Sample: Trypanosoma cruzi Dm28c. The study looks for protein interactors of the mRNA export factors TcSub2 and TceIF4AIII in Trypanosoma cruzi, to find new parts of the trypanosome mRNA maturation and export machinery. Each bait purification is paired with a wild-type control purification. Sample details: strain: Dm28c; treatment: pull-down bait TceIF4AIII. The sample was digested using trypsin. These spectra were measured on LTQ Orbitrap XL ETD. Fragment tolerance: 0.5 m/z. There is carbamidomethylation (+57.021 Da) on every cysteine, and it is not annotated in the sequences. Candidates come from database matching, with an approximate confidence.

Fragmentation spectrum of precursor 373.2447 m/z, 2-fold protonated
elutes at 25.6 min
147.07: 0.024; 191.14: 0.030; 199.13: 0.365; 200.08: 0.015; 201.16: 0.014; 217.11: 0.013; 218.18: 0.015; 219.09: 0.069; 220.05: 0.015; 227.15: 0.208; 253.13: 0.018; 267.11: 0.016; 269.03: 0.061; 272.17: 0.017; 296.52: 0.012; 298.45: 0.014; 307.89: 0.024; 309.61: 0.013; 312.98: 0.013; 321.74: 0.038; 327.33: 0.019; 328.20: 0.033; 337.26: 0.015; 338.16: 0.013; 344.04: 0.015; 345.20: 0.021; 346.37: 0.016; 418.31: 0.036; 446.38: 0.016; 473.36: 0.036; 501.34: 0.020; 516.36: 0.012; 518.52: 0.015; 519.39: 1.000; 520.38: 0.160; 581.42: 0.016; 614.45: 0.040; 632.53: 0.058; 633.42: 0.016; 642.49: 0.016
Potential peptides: {"LITTAVK": "90%"}
Modifications: none | Precursor error: +0.4 ppm | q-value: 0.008 | Observed mass: 744.475 Da | Order taken from the database: T4-V6
Explained peaks: 519.39 y5, 199.13 a2, 227.15 b2, 520.38 y5 iso1, 632.53 y6, 614.45 y6-H2O, 418.31 y4, 328.20 b3, 147.07 y1, 501.34 y5-H2O, 633.42 y6 iso1